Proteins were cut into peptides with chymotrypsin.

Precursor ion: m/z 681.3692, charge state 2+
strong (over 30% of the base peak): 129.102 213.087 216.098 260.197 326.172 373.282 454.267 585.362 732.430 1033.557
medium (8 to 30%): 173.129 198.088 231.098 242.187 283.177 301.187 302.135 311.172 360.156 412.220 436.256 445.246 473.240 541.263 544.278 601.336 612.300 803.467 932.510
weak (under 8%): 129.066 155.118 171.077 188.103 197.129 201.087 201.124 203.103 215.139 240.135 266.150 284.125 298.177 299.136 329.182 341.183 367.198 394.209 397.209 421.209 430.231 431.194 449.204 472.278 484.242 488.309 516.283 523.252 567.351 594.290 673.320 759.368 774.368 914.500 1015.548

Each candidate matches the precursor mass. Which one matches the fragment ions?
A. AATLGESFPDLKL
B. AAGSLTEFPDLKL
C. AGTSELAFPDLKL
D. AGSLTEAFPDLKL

D fits best. Match counts for b and y ions: 5 for A, 5 for B, 7 for C and 12 for D.

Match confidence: 0.99
Ions assigned: [(129.066, "b2"), (173.129, "SL-CO internal"), (188.103, "a3"), (197.129, "LT-H2O internal"), (198.088, "b3-H2O"), (201.087, "EA internal"), (201.124, "SL internal"), (203.103, "TE-CO internal"), (213.087, "PD internal"), (215.139, "LT internal"), (216.098, "b3"), (231.098, "TE internal"), (242.187, "y2-H2O"), (260.197, "y2"), (284.125, "TEA-H2O internal"), (301.187, "a4"), (302.135, "TEA internal"), (311.172, "b4-H2O"), (326.172, "PDL internal"), (329.182, "b4"), (360.156, "FPD internal"), (373.282, "y3"), (412.220, "b5-H2O"), (430.231, "b5"), (431.194, "AFPD internal"), (449.204, "TEAF internal"), (454.267, "PDLK internal"), (473.240, "FPDL internal"), (488.309, "y4"), (541.263, "b6-H2O"), (567.351, "y5-H2O"), (585.362, "y5"), (612.300, "b7-H2O"), (732.430, "y6"), (759.368, "b8-H2O"), (803.467, "y7"), (914.500, "y8-H2O"), (932.510, "y8"), (1015.548, "y9-H2O"), (1033.557, "y9")]